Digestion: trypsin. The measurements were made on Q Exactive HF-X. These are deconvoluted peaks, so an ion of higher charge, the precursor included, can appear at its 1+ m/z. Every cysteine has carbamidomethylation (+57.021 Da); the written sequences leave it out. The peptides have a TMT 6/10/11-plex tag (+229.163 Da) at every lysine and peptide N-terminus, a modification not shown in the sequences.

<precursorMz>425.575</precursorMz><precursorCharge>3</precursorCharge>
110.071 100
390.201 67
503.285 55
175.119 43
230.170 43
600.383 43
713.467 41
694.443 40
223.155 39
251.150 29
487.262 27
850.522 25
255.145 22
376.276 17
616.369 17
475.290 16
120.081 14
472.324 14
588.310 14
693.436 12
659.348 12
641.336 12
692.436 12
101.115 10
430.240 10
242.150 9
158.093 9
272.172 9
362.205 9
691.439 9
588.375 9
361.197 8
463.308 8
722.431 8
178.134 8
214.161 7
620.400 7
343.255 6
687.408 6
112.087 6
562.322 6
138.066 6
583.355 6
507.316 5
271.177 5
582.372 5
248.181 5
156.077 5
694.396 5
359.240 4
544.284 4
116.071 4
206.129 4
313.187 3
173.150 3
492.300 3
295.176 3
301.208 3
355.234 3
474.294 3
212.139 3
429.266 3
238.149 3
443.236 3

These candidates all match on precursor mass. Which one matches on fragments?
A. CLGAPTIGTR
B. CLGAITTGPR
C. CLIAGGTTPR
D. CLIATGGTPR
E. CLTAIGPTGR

Candidate D: CLIATGGTPR.

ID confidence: secure, 99%
Peak assignments:
mz,ion
112.087,Imm-R-NH3
158.093,y(1)-NH3
175.119,y(1)
230.170,whole tag
255.145,y(2)-NH3
272.172,y(2)
362.205,a(1)
390.201,b(1)
430.240,y(4)
475.290,a(2)
487.262,y(5)
503.285,b(2)
588.310,y(6)
588.375,a(3)
616.369,b(3)
641.336,y(7)-H2O
659.348,y(7)
687.408,b(4)